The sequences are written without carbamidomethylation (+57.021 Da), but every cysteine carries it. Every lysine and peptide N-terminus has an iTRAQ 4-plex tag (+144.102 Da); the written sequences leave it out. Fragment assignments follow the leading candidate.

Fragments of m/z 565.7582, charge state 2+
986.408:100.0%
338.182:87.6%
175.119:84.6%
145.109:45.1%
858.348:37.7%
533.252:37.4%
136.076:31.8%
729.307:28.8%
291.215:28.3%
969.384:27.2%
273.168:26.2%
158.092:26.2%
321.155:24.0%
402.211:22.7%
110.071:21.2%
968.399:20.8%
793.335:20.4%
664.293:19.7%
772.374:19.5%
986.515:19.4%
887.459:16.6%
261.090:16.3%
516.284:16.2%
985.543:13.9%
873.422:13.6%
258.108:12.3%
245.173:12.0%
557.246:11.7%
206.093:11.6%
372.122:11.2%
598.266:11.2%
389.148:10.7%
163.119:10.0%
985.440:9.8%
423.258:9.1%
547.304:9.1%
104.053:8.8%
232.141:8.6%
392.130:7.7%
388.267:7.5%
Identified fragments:
m/z 104.05: imm(M)
m/z 136.08: imm(Y)
m/z 145.11: whole tag
m/z 158.09: y1-NH3
m/z 175.12: y1
m/z 245.17: a1
m/z 261.09: int. EM
m/z 273.17: b1
m/z 321.16: y2-NH3
m/z 338.18: y2
m/z 392.13: int. EMM
m/z 402.21: b2
m/z 533.25: b3
m/z 557.25: p-NH3^2
m/z 598.27: y4
m/z 664.29: b4
m/z 729.31: y5
m/z 793.34: b5
m/z 858.35: y6
Candidate: QEMMEYR (confident, 99%)
PTMs: only the fixed ones
Calculated mass: 1129.5018 Da
Error: +0.0 ppm
Share of listed intensity explained: 59%
Cleavages seen: 6 of 6
From protein: Desmin (Des, P31001)
Order not shown by the fragments: none

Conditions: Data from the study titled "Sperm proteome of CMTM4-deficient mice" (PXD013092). The sample originates from Mus musculus. Conditions of this sample: material: sperm; itraq mix: Cmtm4 knockout and wild type. Proteolytic enzyme: trypsin. The measurements were made on Q Exactive.